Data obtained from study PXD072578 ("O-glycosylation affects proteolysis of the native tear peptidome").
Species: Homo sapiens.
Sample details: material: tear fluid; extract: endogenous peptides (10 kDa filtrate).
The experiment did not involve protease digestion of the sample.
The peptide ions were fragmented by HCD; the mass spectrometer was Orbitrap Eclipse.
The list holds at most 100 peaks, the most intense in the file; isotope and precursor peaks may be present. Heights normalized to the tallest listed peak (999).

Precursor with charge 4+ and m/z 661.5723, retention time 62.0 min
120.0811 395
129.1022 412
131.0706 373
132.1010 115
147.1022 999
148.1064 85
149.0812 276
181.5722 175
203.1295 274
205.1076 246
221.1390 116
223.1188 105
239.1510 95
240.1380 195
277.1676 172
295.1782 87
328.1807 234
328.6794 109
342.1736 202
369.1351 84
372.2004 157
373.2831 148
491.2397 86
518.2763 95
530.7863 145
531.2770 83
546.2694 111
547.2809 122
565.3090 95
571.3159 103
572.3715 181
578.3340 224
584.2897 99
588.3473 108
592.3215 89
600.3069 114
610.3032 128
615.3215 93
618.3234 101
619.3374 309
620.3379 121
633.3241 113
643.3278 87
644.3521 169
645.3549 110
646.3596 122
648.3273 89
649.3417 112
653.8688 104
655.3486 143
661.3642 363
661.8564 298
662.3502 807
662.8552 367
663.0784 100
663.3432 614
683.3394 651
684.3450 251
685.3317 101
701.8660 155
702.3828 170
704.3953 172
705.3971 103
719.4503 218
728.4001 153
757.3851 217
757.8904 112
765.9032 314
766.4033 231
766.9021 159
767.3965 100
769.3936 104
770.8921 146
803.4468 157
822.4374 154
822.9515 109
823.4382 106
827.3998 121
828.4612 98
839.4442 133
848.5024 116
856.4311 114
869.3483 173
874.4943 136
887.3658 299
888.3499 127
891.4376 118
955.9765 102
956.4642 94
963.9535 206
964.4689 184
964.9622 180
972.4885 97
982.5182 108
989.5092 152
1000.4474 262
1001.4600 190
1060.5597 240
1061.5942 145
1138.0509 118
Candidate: AC(+57.02)HLSC(+57.02)SALLQDNIADAVAC(+57.02)AKRV
Confidence in the match: strong
Theoretical neutral mass: 2642.2727 Da
Mass error: -4.8 ppm
Intensity explained: 20%
Bonds covered: 11 of 23
From protein: Lysozyme C (LYZ, P61626)
Residues: 94-117
Residues the ladder does not order: A1-H3, L4-A8, N13-I14, A19-V24
Peak assignments: 369.1351 -> b3; 530.7863 -> y10²⁺; 578.3340 -> y11-H2O²⁺; 644.3521 -> y12²⁺; 701.8660 -> y13²⁺; 704.3953 -> y6; 705.3971 -> y6 isotope; 757.3851 -> y14-NH3²⁺; 757.8904 -> y14-NH3²⁺ isotope; 765.9032 -> y14²⁺; 766.4033 -> y14²⁺ isotope; 766.9021 -> y14²⁺ 2nd isotope; 803.4468 -> y7; 822.4374 -> y15²⁺; 869.3483 -> b8-H2O; 874.4943 -> y8; 887.3658 -> b8; 972.4885 -> y9-NH3; 989.5092 -> y9; 1000.4474 -> b9; 1060.5597 -> y10